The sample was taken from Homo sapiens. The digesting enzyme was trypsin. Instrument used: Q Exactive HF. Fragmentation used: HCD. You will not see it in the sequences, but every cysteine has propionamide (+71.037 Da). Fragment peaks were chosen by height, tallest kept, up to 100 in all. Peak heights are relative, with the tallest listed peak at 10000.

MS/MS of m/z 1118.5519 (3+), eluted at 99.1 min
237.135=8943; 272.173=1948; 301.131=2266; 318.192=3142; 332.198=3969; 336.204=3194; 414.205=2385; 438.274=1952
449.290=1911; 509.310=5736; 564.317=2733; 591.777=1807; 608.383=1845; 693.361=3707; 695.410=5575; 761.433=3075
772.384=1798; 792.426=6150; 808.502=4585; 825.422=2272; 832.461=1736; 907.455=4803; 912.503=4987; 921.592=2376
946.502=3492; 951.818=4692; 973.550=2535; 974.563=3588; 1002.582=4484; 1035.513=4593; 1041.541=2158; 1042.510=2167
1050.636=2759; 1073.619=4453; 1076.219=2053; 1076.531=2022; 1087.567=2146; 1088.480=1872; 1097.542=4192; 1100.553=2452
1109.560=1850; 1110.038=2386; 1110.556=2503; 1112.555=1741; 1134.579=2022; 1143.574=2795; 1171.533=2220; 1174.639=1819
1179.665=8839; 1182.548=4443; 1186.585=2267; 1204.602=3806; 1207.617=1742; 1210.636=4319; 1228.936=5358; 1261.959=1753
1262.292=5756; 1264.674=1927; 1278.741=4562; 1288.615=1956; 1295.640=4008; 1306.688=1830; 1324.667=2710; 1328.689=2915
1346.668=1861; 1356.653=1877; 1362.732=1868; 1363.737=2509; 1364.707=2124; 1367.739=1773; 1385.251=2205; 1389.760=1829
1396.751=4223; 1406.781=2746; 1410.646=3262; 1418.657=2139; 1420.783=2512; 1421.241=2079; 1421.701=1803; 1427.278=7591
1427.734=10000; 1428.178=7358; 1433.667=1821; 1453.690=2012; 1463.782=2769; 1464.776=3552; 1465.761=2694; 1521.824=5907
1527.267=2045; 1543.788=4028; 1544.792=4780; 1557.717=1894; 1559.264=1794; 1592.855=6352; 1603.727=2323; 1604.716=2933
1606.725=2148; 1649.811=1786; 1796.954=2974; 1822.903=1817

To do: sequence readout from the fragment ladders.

The neutral mass of the precursor (m/z 1118.5519, 3+) is 3352.634 Da.

y series, C-terminal end first, starting from the mass of water plus a proton (19.018):
y ion 438.274: +419.256 = a gap of unknown composition
y ion 509.310: +71.036 = A
y ion 608.383: +99.073 = V
y ion 695.410: +87.027 = S
y ion 808.502: +113.092 = L/I
y ion 921.592: +113.090 = L/I
y ion 1050.636: +129.044 = E
y ion 1179.665: +129.029 = E
y ion 1278.741: +99.076 = V
y ion 1406.781: +128.040 = Q
y ion 1521.824: +115.043 = D
y ion 1592.855: +71.031 = A
y ion 1796.954: +204.099 = a gap (could be F + G, in either order)
How far from the last y ion to MH+? 1556.69 = a gap of unknown composition

From the N-terminus, the b series, with one proton (1.007) as its origin:
b2 237.135: +236.128 = a gap (could be H + V, in either order)
b3 336.204: +99.069 = V
b4 449.290: +113.086 = L/I
b5 564.317: +115.027 = D
b6 693.361: +129.044 = E
b7 792.426: +99.065 = V
b8 907.455: +115.029 = D
b9 1035.513: +128.058 = Q
b10 1182.548: +147.035 = M(+15.99)
b11 1295.640: +113.092 = L/I
b13 1557.717: +262.077 = a gap (could be D + F, or D + M(+15.99), or M + M, in either order)

Partial sequence: [236.128 Da]VLDEVDQM[+15.9949]L[262.077 Da][204.099 Da]ADQVEELLSVA[419.256 Da]. L stands for leucine or isoleucine, which have the same mass.

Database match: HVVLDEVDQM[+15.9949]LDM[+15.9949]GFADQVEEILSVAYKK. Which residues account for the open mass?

236.128 = HV (calculated 236.127)
262.077 = DM[+15.9949] (calculated 262.062)
204.099 = GF (calculated 204.090)
419.256 = YKK (calculated 419.253)
Peptide mass: 3352.621 Da (calculated).

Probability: 99%
Ion assignments:
438.274 → y3
509.310 → y4
608.383 → y5
695.410 → y6
808.502 → y7
921.592 → y8
1050.636 → y9
1179.665 → y10
1278.741 → y11
1406.781 → y12
1521.824 → y13
1592.855 → y14
1796.954 → y16
1559.264 → y27 2+
237.135 → b2
336.204 → b3
449.290 → b4
564.317 → b5
693.361 → b6
792.426 → b7
907.455 → b8
1035.513 → b9
1182.548 → b10
591.777 → b10 2+
1295.640 → b11
1410.646 → b12
1557.717 → b13
1389.760 → y12-NH3
1527.267 → y27-CH4SO 2+
318.192 → b3-H2O
1346.668 → b12-CH4SO
1112.555 → precursor-H2O 3+